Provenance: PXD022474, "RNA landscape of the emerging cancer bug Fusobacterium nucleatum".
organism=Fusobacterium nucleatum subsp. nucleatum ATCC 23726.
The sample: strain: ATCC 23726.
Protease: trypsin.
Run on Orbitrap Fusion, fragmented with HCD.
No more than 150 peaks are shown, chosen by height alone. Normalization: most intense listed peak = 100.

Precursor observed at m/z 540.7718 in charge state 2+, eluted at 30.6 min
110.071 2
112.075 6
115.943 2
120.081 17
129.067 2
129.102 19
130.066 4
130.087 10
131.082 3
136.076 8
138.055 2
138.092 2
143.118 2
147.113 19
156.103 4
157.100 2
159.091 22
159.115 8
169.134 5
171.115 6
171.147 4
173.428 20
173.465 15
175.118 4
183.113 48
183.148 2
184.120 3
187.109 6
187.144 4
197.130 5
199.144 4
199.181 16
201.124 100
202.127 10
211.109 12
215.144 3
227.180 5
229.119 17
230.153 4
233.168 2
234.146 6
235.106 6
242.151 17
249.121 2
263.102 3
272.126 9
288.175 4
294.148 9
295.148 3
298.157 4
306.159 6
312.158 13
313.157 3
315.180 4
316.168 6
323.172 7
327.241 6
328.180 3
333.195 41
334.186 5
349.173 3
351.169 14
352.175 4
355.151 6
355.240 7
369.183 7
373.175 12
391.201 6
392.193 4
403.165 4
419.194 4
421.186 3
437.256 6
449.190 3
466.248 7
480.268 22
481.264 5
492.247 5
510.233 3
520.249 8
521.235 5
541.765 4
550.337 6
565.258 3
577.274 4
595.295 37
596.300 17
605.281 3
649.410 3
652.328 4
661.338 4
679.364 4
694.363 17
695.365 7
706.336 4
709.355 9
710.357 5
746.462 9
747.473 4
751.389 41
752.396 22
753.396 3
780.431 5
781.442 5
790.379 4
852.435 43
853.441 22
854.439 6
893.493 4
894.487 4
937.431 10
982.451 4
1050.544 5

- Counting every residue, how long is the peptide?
  Length: 9 residues.

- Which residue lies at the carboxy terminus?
  Lysine, written K.

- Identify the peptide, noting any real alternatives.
  EVTGVDFWK
Conf.: 99%

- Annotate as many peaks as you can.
  immonium F at 120.081, y1-H2O at 129.102, y1-NH3 at 130.087, y1 at 147.113, int GV at 157.100, immonium W at 159.091, a2 at 201.124, a2 isotope at 202.127, b2-H2O at 211.109, b2 at 229.119, int GVD at 272.126, b3-H2O at 312.158, y2-NH3 at 316.168, y2 at 333.195, b4-H2O at 369.183, int TGVD at 373.175, int GVDF at 419.194, int DFW at 449.190, y3 at 480.268, y4-H2O at 577.274, y4 at 595.295, y4 isotope at 596.300, y5 at 694.363, y5 isotope at 695.365, y6 at 751.389, y6 isotope at 752.396, y6 2nd isotope at 753.396, y7 at 852.435, y7 isotope at 853.441, y7 2nd isotope at 854.439

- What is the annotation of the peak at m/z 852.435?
  m/z 852.435 is identified as y7, representing the last 7 residues (TGVDFWK), charge 1+.